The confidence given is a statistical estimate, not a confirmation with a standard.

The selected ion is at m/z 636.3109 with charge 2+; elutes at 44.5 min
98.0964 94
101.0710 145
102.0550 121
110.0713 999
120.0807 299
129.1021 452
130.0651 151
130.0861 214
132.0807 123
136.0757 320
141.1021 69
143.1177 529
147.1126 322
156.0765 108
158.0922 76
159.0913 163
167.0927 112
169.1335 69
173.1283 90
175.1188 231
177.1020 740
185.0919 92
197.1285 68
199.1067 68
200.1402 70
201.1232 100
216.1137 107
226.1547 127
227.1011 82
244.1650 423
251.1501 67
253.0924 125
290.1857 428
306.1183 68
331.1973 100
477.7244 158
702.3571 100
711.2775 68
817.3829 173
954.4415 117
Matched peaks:
mz,ion
101.0710,imm Q
110.0713,imm H
120.0807,imm F
129.1021,y1-H2O
130.0861,y1-NH3
147.1126,y1
159.0913,imm W
177.1020,a1
185.0919,SP internal
226.1547,y2-H2O
244.1650,y2
251.1501,LH internal
253.0924,HD internal
290.1857,a2
331.1973,y3
477.7244,y8++
702.3571,y6
817.3829,y7
954.4415,y8
Rank 1: (cam)-FLHDGQWSPK (prob. 70%)

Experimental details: Source organism: Escherichia coli. The protease used was trypsin. Spectra were recorded on Q Exactive using HCD fragmentation.